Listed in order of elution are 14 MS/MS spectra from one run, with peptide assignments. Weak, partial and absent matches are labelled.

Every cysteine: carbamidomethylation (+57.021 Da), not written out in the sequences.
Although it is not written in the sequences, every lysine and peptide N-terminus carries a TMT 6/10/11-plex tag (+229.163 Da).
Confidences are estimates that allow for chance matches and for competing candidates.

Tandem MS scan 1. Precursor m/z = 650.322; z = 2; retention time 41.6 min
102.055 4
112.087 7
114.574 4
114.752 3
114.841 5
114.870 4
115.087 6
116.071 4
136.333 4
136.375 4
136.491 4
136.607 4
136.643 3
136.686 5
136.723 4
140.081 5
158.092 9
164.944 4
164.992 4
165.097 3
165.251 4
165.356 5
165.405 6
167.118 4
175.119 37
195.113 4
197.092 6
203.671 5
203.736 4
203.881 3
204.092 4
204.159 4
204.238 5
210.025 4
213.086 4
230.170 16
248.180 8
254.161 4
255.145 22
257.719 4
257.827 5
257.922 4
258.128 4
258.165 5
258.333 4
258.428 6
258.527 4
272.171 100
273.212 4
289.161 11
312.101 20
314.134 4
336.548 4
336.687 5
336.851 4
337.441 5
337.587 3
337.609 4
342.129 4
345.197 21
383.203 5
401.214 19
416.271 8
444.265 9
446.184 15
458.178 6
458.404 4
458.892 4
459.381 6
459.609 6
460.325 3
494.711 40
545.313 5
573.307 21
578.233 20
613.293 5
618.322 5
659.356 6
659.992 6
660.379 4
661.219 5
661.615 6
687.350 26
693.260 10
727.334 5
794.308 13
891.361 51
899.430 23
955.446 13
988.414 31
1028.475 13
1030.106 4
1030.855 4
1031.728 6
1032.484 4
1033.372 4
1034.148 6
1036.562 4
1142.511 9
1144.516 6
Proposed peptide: DVENPDEPR
Reliability: 0.99
Calculated mass: 1298.6305 Da
Backbone bonds with an ion: 7 of 8
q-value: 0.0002
From protein: Rab3 GTPase-activating protein non-catalytic subunit (Rab3gap2, Q8BMG7)
Organism: Mus musculus
Order taken from the database: P5-D6
Peak identities:
102.055 Imm-E
112.087 Imm-R-NH3
158.092 y1-NH3
175.119 y1
230.170 intact tag
254.161 y2-H2O
255.145 y2-NH3
272.171 y2
342.129 int. PDE
345.197 b1
383.203 y3-H2O
401.214 y3
416.271 a2
444.265 b2
545.313 a3
573.307 b3
613.293 y5
659.356 a4
687.350 b4
727.334 y6
899.430 b6
955.446 y8
1028.475 b7

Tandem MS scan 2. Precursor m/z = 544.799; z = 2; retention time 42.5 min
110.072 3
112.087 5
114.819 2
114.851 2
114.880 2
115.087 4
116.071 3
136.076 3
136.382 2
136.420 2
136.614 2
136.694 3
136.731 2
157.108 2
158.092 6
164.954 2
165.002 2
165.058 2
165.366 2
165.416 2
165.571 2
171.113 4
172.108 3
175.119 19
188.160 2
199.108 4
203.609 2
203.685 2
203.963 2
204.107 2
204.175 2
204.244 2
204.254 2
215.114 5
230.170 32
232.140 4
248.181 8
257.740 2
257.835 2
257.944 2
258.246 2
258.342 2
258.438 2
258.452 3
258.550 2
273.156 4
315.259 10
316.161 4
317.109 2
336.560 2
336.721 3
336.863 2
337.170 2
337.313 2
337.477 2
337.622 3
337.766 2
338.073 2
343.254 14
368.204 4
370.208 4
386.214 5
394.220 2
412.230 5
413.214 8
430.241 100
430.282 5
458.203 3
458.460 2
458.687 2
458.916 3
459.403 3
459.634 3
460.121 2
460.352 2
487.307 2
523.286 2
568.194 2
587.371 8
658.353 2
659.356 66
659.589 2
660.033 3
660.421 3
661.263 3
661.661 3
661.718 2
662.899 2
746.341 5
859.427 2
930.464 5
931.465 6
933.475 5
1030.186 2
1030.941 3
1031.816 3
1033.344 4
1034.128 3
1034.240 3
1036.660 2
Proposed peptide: ISGGDPTGR
Reliability: 0.80
Other candidates: other, 0.20
Peak identities:
112.087 Imm-R-NH3
157.108 y1-H2O
158.092 y1-NH3
171.113 int. PT-CO
175.119 y1
199.108 int. PT
215.114 y2-NH3
230.170 intact tag
232.140 y2
315.259 a1
316.161 y3-NH3
317.109 int. SGGD
343.254 b1
412.230 y4-H2O
413.214 y4-NH3
430.241 y4
430.282 b2
487.307 b3
659.356 b5
746.341 y8

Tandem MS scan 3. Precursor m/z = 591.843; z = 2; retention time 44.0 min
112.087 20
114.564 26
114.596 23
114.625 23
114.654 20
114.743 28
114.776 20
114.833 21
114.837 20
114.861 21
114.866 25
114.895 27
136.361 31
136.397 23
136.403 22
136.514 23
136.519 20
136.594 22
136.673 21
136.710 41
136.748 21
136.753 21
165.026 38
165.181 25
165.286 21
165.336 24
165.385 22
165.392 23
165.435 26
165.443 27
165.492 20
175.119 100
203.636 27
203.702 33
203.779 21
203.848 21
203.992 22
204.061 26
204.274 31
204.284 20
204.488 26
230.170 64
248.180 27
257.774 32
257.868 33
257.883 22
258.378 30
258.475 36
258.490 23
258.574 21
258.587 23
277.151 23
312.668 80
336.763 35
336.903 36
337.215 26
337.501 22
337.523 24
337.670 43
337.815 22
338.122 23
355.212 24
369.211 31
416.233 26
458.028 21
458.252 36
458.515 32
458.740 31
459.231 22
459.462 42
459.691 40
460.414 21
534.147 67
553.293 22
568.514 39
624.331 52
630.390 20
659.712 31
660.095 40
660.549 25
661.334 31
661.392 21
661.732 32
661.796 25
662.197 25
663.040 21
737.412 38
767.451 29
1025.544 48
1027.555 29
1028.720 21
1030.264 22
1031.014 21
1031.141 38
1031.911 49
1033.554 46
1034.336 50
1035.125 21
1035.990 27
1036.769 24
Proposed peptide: GEHALVTAR
Reliability: 0.90
Calculated mass: 1181.6720 Da
Backbone bonds with an ion: 5 of 8
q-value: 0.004
From protein: Formin-1 (Fmn1, Q05860)
Organism: Mus musculus
Order taken from the database: G1-E2, V6-A8
Peak identities:
112.087 Imm-R-NH3
175.119 y1
230.170 intact tag
312.668 b4++
369.211 b5++
416.233 b2
553.293 b3
624.331 b4
630.390 y6
737.412 b5
767.451 y7

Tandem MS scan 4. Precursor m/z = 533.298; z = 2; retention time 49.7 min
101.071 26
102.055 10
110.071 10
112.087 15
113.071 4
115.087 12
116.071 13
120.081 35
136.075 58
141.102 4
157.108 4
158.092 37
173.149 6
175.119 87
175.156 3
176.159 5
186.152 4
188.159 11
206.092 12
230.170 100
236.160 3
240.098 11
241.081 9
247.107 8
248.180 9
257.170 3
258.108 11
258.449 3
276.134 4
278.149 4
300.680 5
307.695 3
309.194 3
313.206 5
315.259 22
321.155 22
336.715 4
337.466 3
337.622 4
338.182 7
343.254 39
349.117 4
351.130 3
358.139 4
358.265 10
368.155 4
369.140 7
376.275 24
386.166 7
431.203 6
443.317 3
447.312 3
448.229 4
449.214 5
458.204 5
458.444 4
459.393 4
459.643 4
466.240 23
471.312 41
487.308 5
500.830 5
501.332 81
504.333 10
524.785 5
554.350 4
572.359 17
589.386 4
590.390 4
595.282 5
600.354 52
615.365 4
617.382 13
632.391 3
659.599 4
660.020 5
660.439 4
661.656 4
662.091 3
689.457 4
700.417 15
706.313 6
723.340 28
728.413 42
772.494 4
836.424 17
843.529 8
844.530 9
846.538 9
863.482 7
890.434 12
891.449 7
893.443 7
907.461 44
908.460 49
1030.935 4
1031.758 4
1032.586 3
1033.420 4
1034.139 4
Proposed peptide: unknown

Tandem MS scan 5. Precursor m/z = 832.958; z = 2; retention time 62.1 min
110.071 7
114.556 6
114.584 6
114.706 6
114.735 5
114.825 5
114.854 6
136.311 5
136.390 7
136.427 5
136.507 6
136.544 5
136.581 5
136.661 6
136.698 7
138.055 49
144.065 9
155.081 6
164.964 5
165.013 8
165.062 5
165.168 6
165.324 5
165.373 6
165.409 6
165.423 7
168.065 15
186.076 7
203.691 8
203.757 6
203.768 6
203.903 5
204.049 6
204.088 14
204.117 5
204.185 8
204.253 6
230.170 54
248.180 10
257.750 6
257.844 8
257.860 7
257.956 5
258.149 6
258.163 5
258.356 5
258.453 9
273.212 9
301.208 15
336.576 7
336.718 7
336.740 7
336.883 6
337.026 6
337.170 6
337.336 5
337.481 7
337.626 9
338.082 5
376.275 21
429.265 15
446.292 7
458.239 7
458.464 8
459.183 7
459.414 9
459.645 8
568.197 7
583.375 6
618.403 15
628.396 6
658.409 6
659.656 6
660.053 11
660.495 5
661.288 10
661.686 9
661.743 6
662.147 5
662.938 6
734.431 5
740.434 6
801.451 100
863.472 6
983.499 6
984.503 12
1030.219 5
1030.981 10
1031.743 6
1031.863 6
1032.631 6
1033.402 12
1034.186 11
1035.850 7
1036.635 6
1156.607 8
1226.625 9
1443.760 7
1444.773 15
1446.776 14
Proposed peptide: unknown

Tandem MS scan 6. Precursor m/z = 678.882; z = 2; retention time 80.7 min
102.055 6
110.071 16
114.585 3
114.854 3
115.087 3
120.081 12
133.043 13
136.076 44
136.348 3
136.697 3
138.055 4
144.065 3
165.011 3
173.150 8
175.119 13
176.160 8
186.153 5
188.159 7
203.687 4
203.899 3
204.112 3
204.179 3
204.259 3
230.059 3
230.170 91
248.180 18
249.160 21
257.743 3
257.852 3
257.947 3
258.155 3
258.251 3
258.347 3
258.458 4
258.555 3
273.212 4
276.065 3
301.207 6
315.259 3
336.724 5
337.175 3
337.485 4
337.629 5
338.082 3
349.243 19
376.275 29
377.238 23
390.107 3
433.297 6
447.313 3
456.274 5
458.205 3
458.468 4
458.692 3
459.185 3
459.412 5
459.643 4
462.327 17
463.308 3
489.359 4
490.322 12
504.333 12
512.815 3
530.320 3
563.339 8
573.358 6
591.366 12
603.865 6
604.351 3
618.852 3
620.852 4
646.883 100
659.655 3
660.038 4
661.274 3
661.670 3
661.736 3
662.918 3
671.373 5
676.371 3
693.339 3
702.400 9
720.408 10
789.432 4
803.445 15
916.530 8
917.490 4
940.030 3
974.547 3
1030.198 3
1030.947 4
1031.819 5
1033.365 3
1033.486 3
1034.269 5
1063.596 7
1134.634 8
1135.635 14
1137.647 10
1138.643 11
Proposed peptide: FIM(+15.99)ESGAK
Reliability: 0.95
Calculated mass: 1355.7525 Da
Backbone bonds with an ion: 7 of 7
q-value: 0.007
From protein: Small ribosomal subunit protein uS3 (Rps3, P62908)
Organism: Mus musculus
Order taken from the database: none
Peak identities:
102.055 Imm-E
120.081 Imm-F
230.170 intact tag
349.243 a1
376.275 y1
377.238 b1
447.313 y2
462.327 a2
490.322 b2
504.333 y3
573.358 y4-H2O
591.366 y4
646.883 precursor-CH4SO++
702.400 y5-H2O
720.408 y5
789.432 b5-CH4SO
803.445 y6-CH4SO
916.530 y7-CH4SO
917.490 b7-CH4SO

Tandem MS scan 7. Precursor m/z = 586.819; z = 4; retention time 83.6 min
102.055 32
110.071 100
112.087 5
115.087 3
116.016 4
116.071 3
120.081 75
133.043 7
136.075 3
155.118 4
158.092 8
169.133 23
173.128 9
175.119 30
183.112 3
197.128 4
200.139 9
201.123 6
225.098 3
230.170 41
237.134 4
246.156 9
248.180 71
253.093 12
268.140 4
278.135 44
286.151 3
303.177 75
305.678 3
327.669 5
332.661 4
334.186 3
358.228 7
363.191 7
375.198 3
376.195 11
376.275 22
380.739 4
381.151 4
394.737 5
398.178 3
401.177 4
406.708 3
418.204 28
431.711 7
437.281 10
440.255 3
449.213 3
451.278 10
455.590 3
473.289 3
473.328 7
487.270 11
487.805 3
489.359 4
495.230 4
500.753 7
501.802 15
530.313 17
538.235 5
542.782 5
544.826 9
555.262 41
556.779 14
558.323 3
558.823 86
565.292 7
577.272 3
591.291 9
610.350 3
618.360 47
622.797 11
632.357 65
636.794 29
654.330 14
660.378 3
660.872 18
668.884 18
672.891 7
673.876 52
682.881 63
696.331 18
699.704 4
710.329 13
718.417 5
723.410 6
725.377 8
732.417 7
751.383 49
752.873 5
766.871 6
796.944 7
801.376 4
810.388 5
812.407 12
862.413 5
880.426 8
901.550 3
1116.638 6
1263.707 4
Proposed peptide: unknown

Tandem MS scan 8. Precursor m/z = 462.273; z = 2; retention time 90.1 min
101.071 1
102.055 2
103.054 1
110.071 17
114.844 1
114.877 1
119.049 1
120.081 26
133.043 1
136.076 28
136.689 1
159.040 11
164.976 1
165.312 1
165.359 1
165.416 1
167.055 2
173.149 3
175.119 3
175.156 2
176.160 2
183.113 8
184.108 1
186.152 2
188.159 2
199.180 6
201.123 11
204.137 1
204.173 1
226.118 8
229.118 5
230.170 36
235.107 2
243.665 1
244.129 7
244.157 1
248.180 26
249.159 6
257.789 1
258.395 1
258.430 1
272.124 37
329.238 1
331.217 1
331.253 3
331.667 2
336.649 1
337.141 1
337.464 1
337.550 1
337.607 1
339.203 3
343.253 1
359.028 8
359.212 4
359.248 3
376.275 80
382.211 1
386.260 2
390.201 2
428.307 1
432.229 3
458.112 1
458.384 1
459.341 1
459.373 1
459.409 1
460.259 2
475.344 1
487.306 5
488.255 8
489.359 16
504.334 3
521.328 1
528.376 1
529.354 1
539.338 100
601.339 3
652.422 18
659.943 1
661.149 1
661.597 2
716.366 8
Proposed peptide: no peptide assigned

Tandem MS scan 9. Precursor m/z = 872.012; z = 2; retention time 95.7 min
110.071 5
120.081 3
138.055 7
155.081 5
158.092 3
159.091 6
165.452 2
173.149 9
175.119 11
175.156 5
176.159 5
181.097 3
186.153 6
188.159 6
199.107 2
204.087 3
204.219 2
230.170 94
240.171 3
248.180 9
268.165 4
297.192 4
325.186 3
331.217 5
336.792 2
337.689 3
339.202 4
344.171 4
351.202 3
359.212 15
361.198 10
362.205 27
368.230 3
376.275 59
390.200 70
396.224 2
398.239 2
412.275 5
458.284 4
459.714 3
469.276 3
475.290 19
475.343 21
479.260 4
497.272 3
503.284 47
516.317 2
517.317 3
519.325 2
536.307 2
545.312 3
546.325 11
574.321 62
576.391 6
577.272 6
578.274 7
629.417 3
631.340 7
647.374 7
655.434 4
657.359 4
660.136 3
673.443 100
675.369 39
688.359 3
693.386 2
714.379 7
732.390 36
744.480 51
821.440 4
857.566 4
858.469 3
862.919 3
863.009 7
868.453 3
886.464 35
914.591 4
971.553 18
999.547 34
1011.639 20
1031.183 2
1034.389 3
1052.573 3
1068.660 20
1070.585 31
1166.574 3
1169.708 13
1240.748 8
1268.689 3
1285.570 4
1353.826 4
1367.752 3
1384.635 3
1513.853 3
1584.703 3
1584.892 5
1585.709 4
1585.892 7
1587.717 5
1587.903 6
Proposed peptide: CLATGPGIAPTVK
Reliability: 0.99
Calculated mass: 1742.0166 Da
Backbone bonds with an ion: 12 of 12
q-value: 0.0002
From protein: Filamin-B (Flnb, Q80X90)
Organism: Mus musculus
Order taken from the database: none
Peak identities:
155.081 int. GP
181.097 int. PT-H2O
199.107 int. PT
230.170 intact tag
268.165 int. PGI
325.186 int. GPGI
339.202 int. PGIA
362.205 a1
376.275 y1
390.200 b1
475.290 a2
475.343 y2
503.284 b2
546.325 a3
574.321 b3
576.391 y3
647.374 a4
655.434 y4-H2O
657.359 b4-H2O
673.443 y4
675.369 b4
714.379 b5-H2O
732.390 b5
744.480 y5
857.566 y6
858.469 a7
863.009 precursor-H2O++
868.453 b7-H2O
886.464 b7
914.591 y7
971.553 a8
999.547 b8
1011.639 y8
1052.573 b9-H2O
1068.660 y9
1070.585 b9
1169.708 y10
1240.748 y11
1268.689 b11
1353.826 y12
1367.752 b12

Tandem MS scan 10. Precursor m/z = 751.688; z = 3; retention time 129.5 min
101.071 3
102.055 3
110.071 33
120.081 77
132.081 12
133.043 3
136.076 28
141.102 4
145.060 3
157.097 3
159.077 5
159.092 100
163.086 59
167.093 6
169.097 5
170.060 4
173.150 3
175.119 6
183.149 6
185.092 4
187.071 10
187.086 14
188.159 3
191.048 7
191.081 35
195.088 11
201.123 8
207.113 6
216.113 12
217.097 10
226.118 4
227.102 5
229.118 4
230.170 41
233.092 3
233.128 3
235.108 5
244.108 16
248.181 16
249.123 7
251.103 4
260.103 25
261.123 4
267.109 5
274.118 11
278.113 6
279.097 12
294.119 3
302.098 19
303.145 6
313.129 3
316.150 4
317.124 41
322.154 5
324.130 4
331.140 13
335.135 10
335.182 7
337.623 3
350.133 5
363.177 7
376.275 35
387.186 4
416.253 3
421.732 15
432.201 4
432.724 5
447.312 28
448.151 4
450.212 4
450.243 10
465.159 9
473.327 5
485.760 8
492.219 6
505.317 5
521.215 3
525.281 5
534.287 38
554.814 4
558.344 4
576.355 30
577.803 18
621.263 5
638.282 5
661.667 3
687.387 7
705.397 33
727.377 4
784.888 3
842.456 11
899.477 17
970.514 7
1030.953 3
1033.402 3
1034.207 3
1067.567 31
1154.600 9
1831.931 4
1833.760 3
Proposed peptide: no reliable match

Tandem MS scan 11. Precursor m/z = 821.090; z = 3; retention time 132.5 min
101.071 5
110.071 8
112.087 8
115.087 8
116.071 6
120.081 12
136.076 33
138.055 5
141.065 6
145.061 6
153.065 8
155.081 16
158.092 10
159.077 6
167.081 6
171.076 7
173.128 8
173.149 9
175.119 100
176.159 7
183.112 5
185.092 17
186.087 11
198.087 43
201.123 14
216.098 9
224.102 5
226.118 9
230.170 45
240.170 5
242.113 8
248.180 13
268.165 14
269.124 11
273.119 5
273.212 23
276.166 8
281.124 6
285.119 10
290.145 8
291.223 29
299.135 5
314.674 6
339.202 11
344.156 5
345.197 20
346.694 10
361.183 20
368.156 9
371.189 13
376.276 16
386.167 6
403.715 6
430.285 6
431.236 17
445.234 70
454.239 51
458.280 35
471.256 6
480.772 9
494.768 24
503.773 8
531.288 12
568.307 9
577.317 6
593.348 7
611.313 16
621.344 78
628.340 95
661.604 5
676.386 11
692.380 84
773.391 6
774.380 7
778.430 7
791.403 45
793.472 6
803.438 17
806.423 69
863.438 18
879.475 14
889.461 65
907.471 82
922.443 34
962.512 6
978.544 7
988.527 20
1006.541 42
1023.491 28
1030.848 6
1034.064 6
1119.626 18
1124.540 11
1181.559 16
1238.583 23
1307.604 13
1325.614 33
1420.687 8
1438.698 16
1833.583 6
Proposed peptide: no peptide assigned

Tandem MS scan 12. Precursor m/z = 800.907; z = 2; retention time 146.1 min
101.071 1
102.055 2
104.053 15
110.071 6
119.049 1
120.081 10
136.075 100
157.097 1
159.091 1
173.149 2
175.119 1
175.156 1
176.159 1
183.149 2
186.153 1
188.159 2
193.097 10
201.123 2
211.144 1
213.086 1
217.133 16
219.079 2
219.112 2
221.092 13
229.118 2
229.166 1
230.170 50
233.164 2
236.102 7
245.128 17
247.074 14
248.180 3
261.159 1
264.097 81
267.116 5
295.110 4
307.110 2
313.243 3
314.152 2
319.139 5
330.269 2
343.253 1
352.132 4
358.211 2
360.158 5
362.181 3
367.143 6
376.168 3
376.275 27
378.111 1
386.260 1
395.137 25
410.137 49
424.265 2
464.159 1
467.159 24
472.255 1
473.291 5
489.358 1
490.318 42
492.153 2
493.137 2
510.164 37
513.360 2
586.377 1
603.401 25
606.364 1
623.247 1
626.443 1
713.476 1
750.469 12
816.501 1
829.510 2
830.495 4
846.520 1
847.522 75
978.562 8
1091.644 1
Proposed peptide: unassigned

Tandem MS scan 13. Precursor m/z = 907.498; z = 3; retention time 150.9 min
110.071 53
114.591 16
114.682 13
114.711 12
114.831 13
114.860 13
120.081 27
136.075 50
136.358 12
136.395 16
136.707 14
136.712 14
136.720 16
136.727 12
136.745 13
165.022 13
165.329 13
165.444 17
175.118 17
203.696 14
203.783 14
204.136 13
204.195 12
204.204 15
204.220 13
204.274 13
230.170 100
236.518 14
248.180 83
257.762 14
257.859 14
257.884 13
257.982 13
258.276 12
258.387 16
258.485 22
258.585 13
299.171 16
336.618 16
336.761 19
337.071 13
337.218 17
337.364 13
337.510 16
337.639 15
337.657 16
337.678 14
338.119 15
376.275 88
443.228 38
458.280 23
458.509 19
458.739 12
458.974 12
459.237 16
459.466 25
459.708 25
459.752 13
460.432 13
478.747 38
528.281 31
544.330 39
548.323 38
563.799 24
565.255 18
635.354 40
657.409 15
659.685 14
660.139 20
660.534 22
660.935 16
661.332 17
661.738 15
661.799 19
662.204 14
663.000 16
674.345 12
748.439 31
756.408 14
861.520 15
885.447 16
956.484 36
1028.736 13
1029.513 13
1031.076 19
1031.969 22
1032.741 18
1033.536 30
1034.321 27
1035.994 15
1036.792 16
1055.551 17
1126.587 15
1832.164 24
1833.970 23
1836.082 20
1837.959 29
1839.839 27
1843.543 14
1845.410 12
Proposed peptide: unassigned

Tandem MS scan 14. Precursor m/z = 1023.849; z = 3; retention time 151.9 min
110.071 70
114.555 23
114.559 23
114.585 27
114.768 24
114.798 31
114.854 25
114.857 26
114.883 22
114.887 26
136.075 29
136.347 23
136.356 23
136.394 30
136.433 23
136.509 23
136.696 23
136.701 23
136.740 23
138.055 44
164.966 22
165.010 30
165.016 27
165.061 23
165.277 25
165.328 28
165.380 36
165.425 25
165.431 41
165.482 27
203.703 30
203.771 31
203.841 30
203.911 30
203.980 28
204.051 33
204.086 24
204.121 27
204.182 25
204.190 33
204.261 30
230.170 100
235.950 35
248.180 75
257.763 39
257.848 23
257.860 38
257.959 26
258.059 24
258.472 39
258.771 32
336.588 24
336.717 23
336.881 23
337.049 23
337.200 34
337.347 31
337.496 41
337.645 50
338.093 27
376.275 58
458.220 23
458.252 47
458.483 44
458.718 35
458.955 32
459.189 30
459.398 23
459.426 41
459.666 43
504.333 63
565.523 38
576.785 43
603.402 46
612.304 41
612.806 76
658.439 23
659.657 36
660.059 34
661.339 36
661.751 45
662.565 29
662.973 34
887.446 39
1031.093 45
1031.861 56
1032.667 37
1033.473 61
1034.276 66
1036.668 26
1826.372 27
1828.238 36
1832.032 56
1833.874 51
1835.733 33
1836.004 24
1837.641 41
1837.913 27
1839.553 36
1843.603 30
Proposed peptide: no reliable match

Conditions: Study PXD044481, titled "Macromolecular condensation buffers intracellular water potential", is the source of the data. Source species: Mus musculus. Experimental condition: material: primary lung fibroblasts; tmt channels: control, hypoosmotic, hyperosmotic, low temperature, high temperature (duplicates) mixed in one run. The sample was digested using trypsin. These are HCD spectra acquired on Q Exactive.